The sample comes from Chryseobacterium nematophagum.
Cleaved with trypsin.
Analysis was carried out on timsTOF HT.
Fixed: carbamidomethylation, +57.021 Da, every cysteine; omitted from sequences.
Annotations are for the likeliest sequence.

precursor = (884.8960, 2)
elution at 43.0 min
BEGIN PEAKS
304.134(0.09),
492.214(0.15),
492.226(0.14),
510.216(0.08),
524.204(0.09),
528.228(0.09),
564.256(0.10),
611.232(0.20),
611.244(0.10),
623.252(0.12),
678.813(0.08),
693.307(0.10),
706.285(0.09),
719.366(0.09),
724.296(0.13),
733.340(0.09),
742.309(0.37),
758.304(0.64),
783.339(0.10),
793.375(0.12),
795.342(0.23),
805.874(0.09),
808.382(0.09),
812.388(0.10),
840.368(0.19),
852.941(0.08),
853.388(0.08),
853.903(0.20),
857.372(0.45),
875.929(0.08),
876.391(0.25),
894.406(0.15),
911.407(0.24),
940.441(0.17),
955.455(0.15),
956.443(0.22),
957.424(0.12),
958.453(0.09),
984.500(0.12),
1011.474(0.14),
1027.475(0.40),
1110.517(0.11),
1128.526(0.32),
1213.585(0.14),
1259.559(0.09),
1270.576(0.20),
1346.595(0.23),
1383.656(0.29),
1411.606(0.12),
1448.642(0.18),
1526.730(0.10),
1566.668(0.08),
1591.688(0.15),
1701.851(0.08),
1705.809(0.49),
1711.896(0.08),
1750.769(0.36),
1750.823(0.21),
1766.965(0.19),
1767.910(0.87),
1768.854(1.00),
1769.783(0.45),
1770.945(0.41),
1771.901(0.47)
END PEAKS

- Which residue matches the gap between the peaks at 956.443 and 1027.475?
  The peaks are 71.032 apart, matching alanine (A) with residue mass 71.037.

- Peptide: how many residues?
  Its length is 16 residues.

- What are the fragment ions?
  - y_6, 758.30
- y_7, 857.37
- y_9, 1027.48
- b_7, 742.31
- y_10, 1128.53
- precursor-NH3++, 876.39
- b_8-H2O, 795.34
- y_12, 1346.60
- y_8, 956.44
- y_5, 611.23
- y_15-H2O++, 840.37
- b_9-H2O, 894.41
- b_5-H2O, 492.21
- b_10, 1011.47
- b_7-H2O, 724.30
- y_7-CH4SO, 793.38
- b_6-H2O, 623.25
- y_10-H2O, 1110.52
- y_4, 524.20
- b_3-H2O, 304.13
- y_11, 1259.56
- b_5, 510.22

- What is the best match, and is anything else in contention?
  ASYTSMTAVVFSDDM(ox)K (99%)

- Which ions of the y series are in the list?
  y4, y5, y6, y7, y8, y9, y10, y11 and y12.

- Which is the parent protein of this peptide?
  Uncharacterized protein (D1631_12625, A0A3M7TJ80), residues 62 to 77 (not unique: other genes encoding it, 1).